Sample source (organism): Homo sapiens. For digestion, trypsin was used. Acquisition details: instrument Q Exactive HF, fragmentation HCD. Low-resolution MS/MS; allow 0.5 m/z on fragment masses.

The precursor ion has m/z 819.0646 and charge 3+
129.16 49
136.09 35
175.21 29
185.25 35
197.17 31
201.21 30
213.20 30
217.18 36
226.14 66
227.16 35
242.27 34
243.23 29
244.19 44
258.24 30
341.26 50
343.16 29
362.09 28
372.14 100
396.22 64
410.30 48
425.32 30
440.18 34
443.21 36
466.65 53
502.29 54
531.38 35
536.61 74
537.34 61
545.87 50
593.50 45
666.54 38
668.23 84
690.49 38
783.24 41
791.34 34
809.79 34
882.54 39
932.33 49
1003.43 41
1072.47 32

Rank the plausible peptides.
* [-17.0265]-QLHC[+57.0215]C[+57.0215]HLASLQELVDPQAPQK (confident)

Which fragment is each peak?
197.17 = a2 | 213.20 = y4-18^2 | 362.09 = b3 | 372.14 = y3 | 410.30 = b6^2 | 443.21 = y4 | 466.65 = b7^2 | 502.29 = b8^2 | 545.87 = b9^2 | 666.54 = b11^2 | 668.23 = y6 | 783.24 = y7 | 882.54 = y8 | 932.33 = b7 | 1003.43 = b8